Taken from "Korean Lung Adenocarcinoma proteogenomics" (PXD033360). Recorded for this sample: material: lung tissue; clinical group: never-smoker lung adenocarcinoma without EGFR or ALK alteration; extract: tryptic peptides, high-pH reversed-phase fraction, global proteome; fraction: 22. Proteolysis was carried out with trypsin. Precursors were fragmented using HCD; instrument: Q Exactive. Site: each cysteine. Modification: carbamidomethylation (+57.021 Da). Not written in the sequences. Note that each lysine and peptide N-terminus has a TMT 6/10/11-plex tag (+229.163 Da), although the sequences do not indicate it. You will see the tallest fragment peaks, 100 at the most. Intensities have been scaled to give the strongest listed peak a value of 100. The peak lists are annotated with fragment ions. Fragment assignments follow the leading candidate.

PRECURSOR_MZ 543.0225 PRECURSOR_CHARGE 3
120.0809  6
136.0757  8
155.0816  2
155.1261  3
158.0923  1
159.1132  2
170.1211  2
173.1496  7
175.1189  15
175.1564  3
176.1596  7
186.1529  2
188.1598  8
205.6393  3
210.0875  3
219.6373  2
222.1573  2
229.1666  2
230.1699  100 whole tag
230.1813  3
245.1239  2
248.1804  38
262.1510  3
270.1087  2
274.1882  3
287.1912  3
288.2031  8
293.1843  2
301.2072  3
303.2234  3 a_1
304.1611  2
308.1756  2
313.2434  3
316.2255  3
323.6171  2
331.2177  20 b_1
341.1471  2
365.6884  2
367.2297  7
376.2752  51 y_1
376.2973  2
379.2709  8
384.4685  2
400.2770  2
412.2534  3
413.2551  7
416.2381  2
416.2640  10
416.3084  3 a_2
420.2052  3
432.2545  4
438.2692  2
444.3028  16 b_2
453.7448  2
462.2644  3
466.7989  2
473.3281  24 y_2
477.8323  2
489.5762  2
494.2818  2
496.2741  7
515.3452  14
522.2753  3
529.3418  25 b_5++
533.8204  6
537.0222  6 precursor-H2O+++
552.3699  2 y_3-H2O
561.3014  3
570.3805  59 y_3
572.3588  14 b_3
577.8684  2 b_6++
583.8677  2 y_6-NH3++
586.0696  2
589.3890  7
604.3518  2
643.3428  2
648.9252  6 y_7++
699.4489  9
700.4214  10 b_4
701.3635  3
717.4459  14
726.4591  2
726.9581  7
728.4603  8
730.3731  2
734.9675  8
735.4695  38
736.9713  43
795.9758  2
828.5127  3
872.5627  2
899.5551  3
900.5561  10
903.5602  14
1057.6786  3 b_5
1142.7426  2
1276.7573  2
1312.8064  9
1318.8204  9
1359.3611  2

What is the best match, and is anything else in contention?
TLQQKPPK
Conf.: 0.99

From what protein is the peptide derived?
RasGAP-activating-like protein 1 (RASAL1, O95294), residues 221 to 228.

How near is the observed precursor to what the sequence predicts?
That is an error of +1.2 ppm, since the calculated m/z is 543.0218.